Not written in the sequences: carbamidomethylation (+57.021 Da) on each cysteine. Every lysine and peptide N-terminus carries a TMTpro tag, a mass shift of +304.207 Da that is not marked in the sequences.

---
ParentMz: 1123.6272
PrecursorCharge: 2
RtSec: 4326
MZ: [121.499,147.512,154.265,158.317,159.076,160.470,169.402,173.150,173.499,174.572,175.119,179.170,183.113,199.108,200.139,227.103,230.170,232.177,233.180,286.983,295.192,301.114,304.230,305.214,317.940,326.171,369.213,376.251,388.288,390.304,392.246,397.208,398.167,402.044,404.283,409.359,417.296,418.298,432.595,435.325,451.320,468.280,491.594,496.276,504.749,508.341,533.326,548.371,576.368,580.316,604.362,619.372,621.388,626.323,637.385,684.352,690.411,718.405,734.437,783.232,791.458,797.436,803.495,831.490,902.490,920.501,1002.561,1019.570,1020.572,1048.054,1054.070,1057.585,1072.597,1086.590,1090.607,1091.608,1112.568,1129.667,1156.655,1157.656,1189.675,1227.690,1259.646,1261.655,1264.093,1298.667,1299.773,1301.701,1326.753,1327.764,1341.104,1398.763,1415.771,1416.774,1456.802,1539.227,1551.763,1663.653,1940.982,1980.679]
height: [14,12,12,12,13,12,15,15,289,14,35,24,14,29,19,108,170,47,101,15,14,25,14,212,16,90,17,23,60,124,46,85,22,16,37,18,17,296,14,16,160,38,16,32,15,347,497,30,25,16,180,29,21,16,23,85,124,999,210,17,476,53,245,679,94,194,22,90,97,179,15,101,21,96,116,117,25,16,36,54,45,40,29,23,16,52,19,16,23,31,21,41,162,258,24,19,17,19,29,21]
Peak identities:
451.320	y1 +K
508.341	y2 +G
637.385	y3 +E
734.437	y4 +P
791.458	y5 +G
920.501	y6 +E
1019.570	y7 +V
1090.607	y8 +A
1189.675	y9 +V
1415.771	y11 +PE
418.298	b1 +L
533.326	b2 +D
604.362	b3 +A
718.405	b4 +N
831.490	b5 +I
1057.585	b7 +PE
1156.655	b8 +V
1227.690	b9 +A
1326.753	b10 +V
619.372	y3-18
902.490	y6-18
1072.597	y8-18
1301.701	y10-17
390.304	a1
576.368	a3
690.411	a4
803.495	a5
199.108	int. PE-28
227.103	int. PE
301.114	int. DAN
326.171	int. PEV
397.208	int. PEVA
496.276	int. PEVAV
305.214	whole tag
1020.572	y7 M+1
1091.608	y8 M+1
1327.764	b10 M+1
1416.774	y11 M+1
Best candidate: LDANIPEVAVEGPEGK
Match confidence: 99%
Modifications: only the fixed ones; Intensity explained: 74%; Bonds covered: 14 of 15; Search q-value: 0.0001; Protein match: AHNAK nucleoprotein (Ahnak, A0ABK0LFP9); Organism: Rattus norvegicus; Observed mass: 2245.240 Da; Residues the ladder does not order: P6-E7

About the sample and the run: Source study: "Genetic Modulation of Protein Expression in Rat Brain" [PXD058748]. Species of origin: Rattus norvegicus. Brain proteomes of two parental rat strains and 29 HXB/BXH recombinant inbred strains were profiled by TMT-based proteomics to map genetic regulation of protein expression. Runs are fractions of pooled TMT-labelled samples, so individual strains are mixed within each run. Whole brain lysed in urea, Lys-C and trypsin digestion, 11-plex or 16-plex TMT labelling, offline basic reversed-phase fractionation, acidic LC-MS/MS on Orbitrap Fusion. Sample conditions: material: whole brain. enzyme=trypsin. The instrument in this experiment was Orbitrap Fusion; ions were fragmented by HCD.